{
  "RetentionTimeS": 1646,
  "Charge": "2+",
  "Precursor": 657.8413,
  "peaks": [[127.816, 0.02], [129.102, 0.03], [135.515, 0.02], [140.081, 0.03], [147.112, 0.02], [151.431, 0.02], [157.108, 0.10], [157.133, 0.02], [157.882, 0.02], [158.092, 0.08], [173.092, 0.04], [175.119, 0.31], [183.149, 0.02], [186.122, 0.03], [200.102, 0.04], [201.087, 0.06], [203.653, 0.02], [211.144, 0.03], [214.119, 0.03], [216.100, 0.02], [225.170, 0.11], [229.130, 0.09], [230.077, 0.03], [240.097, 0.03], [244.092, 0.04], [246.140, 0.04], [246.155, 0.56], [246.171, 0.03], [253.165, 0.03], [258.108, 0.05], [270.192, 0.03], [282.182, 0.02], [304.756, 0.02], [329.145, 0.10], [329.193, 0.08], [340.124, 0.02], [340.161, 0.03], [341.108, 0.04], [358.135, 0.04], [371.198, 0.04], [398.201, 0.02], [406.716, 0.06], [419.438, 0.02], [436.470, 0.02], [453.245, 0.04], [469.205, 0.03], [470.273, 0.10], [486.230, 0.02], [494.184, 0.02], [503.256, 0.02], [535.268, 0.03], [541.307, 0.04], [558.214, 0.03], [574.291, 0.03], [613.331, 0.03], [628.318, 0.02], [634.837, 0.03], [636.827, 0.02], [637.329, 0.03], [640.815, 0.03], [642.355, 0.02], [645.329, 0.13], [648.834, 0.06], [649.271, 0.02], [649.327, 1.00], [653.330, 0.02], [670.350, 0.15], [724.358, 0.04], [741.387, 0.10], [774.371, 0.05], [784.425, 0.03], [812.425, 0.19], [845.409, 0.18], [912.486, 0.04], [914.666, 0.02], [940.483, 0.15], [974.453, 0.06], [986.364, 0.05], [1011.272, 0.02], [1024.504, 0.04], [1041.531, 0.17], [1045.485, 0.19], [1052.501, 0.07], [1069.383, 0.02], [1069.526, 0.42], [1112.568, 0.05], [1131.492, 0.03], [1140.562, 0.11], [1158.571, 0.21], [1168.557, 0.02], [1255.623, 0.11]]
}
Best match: RLAEAEAAQEAR [0.99]
PTMs: none
Error: -0.6 ppm
Explained intensity: 79%
Cleavages seen: 11 of 11
Stretches of unproven order: none
Fragment matches: 157.108 -> y1-H2O; 158.092 -> y1-NH3; 173.092 -> internal AE-CO; 175.119 -> y1; 200.102 -> internal AQ; 201.087 -> internal AE; 229.130 -> y2-NH3; 240.097 -> internal QE-H2O; 246.155 -> y2; 253.165 -> b2-NH3; 258.108 -> internal QE; 270.192 -> b2; 329.145 -> internal AQE; 371.198 -> b7^2+; 398.201 -> b8-NH3^2+; 406.716 -> b8^2+; 453.245 -> b4-NH3; 470.273 -> b4; 486.230 -> y4-NH3; 503.256 -> y4; 535.268 -> b10^2+; 541.307 -> b5; 574.291 -> y5; 642.355 -> a6; 645.329 -> y6; 648.834 -> precursor-H2O^2+; 649.327 -> precursor-NH3^2+; 653.330 -> b6-NH3; 670.350 -> b6; 724.358 -> b7-NH3; 741.387 -> b7; 774.371 -> y7; 784.425 -> a8; 812.425 -> b8; 845.409 -> y8; 912.486 -> a9; 940.483 -> b9; 974.453 -> y9; 1041.531 -> a10; 1045.485 -> y10; 1052.501 -> b10-NH3; 1069.526 -> b10; 1112.568 -> a11; 1140.562 -> b11; 1158.571 -> y11

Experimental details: This sample is of Marchantia polymorpha origin. Proteins were digested with trypsin. Acquired on Orbitrap Exploris 480 with HCD.